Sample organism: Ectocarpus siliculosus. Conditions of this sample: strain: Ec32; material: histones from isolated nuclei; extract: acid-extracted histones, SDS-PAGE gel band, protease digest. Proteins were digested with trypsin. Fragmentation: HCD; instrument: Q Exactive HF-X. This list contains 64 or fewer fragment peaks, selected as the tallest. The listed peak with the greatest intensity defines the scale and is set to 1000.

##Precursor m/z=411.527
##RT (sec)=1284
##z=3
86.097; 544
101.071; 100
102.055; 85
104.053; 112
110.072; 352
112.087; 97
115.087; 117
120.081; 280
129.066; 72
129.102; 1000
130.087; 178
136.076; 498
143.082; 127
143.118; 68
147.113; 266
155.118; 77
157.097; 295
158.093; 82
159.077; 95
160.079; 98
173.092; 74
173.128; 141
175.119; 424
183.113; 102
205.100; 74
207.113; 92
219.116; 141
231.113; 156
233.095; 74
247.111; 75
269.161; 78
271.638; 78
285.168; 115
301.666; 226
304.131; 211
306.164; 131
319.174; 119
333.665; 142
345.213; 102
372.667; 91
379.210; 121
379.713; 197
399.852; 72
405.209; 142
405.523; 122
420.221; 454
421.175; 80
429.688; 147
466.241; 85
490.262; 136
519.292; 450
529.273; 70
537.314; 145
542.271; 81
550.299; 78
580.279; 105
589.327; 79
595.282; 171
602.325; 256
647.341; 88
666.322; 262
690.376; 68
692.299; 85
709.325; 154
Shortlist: {"QFVNSDHTER": "very high, 99%"}
Calculated mass: 1231.5582 Da | Cleavages seen: 5 of 9 | Residues whose order the peaks leave open: Q1-V3, S5-D6, T8-E9
What each peak is:
  101.071 a1
  102.055 E immonium
  110.072 H immonium
  112.087 R-NH3 immonium
  120.081 F immonium
  158.093 y1-NH3
  175.119 y1
  271.638 y4++
  372.667 y6++
  405.209 y3
  405.523 p-H2O+++
  421.175 y7-NH3++
  429.688 y7++
  542.271 y4